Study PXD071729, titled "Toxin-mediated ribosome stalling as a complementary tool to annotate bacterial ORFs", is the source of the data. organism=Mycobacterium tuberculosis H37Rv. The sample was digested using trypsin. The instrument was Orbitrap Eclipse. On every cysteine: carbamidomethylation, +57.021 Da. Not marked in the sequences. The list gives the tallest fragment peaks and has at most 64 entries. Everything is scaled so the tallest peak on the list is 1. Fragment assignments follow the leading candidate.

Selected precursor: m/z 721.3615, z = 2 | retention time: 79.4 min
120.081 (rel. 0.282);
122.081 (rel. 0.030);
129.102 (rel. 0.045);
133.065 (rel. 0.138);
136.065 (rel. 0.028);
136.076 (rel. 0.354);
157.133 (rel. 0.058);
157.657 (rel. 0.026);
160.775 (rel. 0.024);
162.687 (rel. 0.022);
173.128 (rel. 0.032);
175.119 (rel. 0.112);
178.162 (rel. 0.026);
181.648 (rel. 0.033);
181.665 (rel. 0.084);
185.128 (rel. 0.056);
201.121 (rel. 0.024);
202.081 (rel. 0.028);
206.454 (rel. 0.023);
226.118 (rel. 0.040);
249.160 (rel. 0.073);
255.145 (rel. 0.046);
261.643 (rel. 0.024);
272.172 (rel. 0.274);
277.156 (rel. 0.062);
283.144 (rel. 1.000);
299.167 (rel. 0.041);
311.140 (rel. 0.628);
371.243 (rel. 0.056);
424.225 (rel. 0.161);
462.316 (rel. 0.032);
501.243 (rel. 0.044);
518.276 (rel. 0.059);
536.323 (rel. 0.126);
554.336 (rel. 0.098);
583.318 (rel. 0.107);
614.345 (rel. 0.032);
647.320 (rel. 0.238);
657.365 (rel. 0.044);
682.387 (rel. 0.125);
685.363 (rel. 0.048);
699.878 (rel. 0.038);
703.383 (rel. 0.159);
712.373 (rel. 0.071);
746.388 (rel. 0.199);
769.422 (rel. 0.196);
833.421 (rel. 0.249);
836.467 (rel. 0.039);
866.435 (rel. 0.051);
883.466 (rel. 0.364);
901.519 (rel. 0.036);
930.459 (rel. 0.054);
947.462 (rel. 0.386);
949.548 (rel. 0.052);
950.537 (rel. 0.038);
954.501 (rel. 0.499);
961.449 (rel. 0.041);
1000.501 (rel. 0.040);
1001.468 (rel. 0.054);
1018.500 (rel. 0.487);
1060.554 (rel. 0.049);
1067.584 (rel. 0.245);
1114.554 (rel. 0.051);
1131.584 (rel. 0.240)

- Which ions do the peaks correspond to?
  175.119 -> y1 +R, 272.172 -> y2 +P, 371.243 -> y3 +V, 518.276 -> y4 +M[Oxidation], 647.320 -> y5 +E, 746.388 -> y6 +V, 833.421 -> y7 +S, 947.462 -> y8 +N, 1018.500 -> y9 +A, 1131.584 -> y10 +L, 311.140 -> b2 +FY, 424.225 -> b3 +L, 255.145 -> y2-NH3, 583.318 -> y5-CH4SO, 682.387 -> y6-CH4SO, 769.422 -> y7-CH4SO, 883.466 -> y8-CH4SO, 954.501 -> y9-CH4SO, 1001.468 -> y9-NH3, 1067.584 -> y10-CH4SO, 1114.554 -> y10-NH3, 283.144 -> a2, 157.133 -> internal-LA-CO, 185.128 -> internal-LA, 202.081 -> internal-NS, 249.160 -> internal-YL-CO, 277.156 -> internal-YL, 120.081 -> imm(F), 136.076 -> imm(Y)

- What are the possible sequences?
  FYLANSVEM[Oxidation]VPR
P(correct): 99%

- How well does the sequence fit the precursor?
  Taking 721.3608 as the calculated m/z, the error equals +0.9 ppm.

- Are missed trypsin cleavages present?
  Count: 0.

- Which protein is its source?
  Uncharacterized protein Rv2901c (Rv2901c, P9WL27), residues 38 to 49.

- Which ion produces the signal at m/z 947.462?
  The peak at m/z 947.462 comes from y8, that is, the last 8 residues (NSVEMVPR), charge 1+.